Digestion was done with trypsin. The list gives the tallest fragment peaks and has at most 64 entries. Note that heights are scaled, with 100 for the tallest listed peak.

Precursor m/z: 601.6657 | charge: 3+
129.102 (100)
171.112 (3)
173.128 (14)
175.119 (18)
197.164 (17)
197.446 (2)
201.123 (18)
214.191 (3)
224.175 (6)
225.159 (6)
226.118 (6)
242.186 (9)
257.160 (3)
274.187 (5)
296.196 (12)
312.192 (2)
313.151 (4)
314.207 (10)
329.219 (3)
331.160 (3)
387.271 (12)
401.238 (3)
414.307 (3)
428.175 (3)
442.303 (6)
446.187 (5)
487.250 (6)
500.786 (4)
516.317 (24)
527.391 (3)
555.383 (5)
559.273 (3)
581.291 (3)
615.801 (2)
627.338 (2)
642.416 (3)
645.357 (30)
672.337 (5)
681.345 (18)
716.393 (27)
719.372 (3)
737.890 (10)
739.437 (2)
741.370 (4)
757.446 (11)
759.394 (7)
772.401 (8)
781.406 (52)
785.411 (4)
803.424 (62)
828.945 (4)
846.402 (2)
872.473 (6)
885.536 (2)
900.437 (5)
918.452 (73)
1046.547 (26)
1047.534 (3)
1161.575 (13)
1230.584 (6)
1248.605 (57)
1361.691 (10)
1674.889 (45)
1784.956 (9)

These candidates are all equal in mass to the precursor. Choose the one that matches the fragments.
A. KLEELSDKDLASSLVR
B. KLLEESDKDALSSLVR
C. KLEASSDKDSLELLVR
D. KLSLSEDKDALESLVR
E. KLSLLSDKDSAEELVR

Choice E, KLSLLSDKDSAEELVR. b and y ion matches: 6 for A, 6 for B, 6 for C, 11 for D and 25 for E.

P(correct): 99%
Marked peaks: 173.128 -> LS-CO internal; 175.119 -> y(1); 201.123 -> LS internal; 214.191 -> a(2); 224.175 -> b(2)-H2O; 225.159 -> b(2)-NH3; 242.186 -> b(2); 257.160 -> y(2)-NH3; 274.187 -> y(2); 296.196 -> LSL-H2O internal; 312.192 -> b(3)-NH3; 313.151 -> SDK-H2O internal; 314.207 -> LSL internal; 329.219 -> b(3); 331.160 -> SDK internal; 387.271 -> y(3); 401.238 -> SLLS internal; 414.307 -> a(4); 442.303 -> b(4); 446.187 -> SDKD internal; 500.786 -> b(9)++; 516.317 -> y(4); 527.391 -> a(5); 555.383 -> b(5); 581.291 -> y(10)++; 615.801 -> y(11)-H2O++; 642.416 -> b(6); 645.357 -> y(5); 672.337 -> y(12)-H2O++; 681.345 -> y(12)++; 716.393 -> y(6); 737.890 -> y(13)++; 739.437 -> b(7)-H2O; 757.446 -> b(7); 772.401 -> y(14)-H2O++; 781.406 -> y(14)++; 785.411 -> y(7)-H2O; 803.424 -> y(7); 828.945 -> y(15)-H2O++; 885.536 -> b(8); 900.437 -> y(8)-H2O; 918.452 -> y(8); 1046.547 -> y(9); 1161.575 -> y(10); 1230.584 -> y(11)-H2O; 1248.605 -> y(11); 1361.691 -> y(12); 1674.889 -> y(15)